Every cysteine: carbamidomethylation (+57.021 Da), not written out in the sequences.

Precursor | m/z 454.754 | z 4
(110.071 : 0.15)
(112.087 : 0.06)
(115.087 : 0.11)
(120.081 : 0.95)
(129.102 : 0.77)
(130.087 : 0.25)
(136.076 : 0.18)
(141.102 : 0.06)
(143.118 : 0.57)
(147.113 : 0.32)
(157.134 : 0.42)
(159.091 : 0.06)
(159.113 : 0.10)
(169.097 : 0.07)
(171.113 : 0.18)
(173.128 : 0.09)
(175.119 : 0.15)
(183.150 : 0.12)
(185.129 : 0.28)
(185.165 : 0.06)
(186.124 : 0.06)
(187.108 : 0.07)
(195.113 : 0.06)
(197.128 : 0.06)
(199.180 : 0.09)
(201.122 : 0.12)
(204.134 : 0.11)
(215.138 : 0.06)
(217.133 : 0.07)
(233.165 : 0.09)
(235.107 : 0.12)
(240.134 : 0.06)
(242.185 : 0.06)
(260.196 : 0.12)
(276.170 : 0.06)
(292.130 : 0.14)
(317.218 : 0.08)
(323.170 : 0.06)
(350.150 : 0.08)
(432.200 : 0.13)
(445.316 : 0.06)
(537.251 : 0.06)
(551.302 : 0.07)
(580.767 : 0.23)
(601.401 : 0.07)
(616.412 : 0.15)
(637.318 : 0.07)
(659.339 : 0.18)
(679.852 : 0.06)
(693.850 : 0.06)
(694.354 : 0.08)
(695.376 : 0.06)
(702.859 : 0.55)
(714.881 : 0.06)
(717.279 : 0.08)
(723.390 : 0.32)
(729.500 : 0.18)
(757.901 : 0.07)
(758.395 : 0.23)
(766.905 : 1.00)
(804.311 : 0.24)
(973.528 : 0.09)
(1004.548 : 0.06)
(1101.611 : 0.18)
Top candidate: LAVSGMRPCDISRILK
Certainty: very high
Close rivals: none close
Mods: only the fixed ones
Intensity explained: 43%
Residues whose order the peaks leave open: L1-A2, G5-R7, C9-D10, S12-I14
Peak assignments:
mz,ion
112.087,R-NH3 immonium
129.102,y1-H2O
130.087,y1-NH3
147.113,y1
157.134,a2
185.129,b2
242.185,y2-H2O
260.196,y2
432.200,internal SGMR
551.302,y9^2
616.412,y5
714.881,y12-NH3^2
723.390,y12^2
729.500,y6
757.901,y13-H2O^2
758.395,y13-NH3^2
766.905,y13^2
1004.548,y8
1101.611,y9

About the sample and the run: Recorded for this sample: run type: standard. Frag. method: HCD. Origin: chemical peptide synthesis.